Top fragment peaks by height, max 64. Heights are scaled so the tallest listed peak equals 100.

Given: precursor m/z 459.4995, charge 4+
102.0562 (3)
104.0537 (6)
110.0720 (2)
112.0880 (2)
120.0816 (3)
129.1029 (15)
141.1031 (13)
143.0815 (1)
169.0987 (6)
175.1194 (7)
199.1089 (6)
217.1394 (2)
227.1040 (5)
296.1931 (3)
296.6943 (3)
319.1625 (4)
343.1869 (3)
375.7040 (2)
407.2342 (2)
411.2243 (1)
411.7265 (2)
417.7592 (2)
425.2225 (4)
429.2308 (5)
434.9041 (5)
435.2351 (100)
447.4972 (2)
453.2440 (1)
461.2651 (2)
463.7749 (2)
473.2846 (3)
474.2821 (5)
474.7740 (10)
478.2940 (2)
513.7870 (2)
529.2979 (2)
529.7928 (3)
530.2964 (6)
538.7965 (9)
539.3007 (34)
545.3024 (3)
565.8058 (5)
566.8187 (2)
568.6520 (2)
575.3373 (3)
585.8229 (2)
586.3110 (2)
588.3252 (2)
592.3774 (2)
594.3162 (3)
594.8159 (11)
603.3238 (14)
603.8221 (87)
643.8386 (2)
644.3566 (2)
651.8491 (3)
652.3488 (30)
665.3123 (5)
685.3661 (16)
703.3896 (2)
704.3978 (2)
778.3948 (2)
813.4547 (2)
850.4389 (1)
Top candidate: MERTFIMLKPDAVQR, probability 0.90
Chemical formula: C80H135N23O22S2
Backbone bonds with an ion: 8 of 14
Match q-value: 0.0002
From protein: Nucleoside diphosphate kinase (ndk, A0A8S0X3A2)
Position in protein: 1-15
Order not shown by the fragments: E2-F5, P10-D11, A12-Q14
Ions assigned:
102.0562	immonium E
104.0537	immonium M
112.0880	immonium R-NH3
120.0816	immonium F
175.1194	y1
343.1869	y6^2+
407.2342	y7^2+
463.7749	y8^2+
473.2846	y4
529.2979	y9^2+
568.6520	y14^3+
665.3123	b5
685.3661	y6
778.3948	b6
813.4547	y7

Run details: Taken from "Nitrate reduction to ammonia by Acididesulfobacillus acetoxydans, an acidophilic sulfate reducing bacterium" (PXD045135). organism=Acididesulfobacillus acetoxydans. Conditions of this sample: strain: DSM 29876; material: cells; medium: anoxic basal medium with glycerol and yeast extract; time: mid-exponential phase; treatment: sulfate as electron acceptor (20 mM sulfate). Digest: trypsin. Fragmentation: HCD; instrument: Orbitrap Exploris 480.